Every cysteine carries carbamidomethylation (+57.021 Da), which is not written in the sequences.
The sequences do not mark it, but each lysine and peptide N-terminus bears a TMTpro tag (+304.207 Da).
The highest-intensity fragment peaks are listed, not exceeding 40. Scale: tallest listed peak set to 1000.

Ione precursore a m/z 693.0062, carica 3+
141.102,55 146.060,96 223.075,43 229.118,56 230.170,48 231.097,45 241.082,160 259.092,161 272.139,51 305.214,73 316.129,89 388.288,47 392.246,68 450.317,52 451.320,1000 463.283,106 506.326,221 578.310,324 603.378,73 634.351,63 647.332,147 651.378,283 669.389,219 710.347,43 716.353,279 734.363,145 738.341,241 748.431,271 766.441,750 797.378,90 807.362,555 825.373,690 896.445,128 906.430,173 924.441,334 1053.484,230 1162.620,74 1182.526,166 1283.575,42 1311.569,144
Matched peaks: 229.118 (internal VE); 231.097 (internal EE-CO); 241.082 (internal EE-H2O); 259.092 (internal EE); 305.214 (tag ion); 316.129 (internal PW(+31.99)); 392.246 (b1+); 451.320 (y1+); 463.283 (b2+); 578.310 (b3+); 651.378 (y2-H2O+); 669.389 (y2+); 710.347 (a4+); 738.341 (b4+); 748.431 (y3-H2O+); 766.441 (y3+); 797.378 (a5+); 807.362 (b5-H2O+); 825.373 (b5+); 896.445 (a6+); 906.430 (b6-H2O+); 924.441 (b6+); 1053.484 (b7+); 1182.526 (b8+); 1283.575 (a9+); 1311.569 (b9+)
Ranked matches:
1. SADCSVEEEPW(+31.99)K 90%
Elemental formula: C76[13C]14H139N17[15N]4O32S | Calculated monoisotopic mass: 2075.9967 Da | Precursor mass error: +0.0 ppm | Share of listed intensity explained: 82% | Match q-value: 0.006 | Observed mass: 2075.997 Da | Order taken from the database: none

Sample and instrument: The biological source of the sample is Rattus norvegicus. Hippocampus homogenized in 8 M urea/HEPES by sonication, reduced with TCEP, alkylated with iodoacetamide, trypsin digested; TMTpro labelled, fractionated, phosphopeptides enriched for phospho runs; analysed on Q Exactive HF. Sample conditions: material: hippocampus; time: aged (70 weeks old at start); tmt mix: ethanol gavage and water gavage rats; fraction: 10. Proteins were digested with trypsin. Spectrometer: Q Exactive HF.